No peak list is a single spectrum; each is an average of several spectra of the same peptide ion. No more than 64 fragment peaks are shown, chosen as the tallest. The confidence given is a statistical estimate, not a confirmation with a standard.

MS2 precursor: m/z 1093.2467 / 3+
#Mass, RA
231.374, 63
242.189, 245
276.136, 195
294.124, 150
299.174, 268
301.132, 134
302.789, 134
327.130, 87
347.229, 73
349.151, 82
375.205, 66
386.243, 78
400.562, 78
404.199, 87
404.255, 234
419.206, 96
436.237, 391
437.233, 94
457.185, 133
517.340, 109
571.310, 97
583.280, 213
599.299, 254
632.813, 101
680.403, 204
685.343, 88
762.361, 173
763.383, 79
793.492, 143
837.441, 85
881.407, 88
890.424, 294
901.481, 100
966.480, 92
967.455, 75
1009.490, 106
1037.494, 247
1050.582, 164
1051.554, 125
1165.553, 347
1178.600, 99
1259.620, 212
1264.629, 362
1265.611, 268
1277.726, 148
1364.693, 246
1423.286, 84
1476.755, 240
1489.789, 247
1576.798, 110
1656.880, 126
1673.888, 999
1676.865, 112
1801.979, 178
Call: [Carbamidomethyl]-LQHYYQFQVVIKPSPDNIQELYLGSLK, 0.95
Modified residues: carbamidomethylation on the N-terminus | Monoisotopic mass: 3276.7183 Da | Intensity explained: 76% | From protein: Glycine--tRNA ligase alpha subunit (glyQ, P00960) | Residues: 77-103 | Protein's organism: Escherichia coli
Ions assigned:
* 242.189 = y2-H2O
* 276.136 = int QF
* 299.174 = b2
* 301.132 = int HY
* 327.130 = int PDN
* 347.229 = y3
* 375.205 = int FQV
* 386.243 = y4-H2O
* 404.199 = int QFQ
* 404.255 = y4
* 419.206 = b3-NH3
* 436.237 = b3
* 437.233 = b3 isotope
* 517.340 = y5
* 571.310 = a4
* 583.280 = b8²⁺
* 599.299 = b4
* 632.813 = b9²⁺
* 680.403 = y6
* 762.361 = b5
* 793.492 = y7
* 837.441 = y15²⁺
* 890.424 = b6
* 901.481 = y16²⁺
* 1009.490 = a7
* 1037.494 = b7
* 1050.582 = y9
* 1165.553 = b8
* 1178.600 = b19²⁺
* 1264.629 = b9
* 1277.726 = y11
* 1476.755 = b11
* 1489.789 = y13
* 1656.880 = y15-NH3
* 1673.888 = y15
* 1801.979 = y16

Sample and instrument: The biological material was derived from Escherichia coli. The fragmentation method was HCD.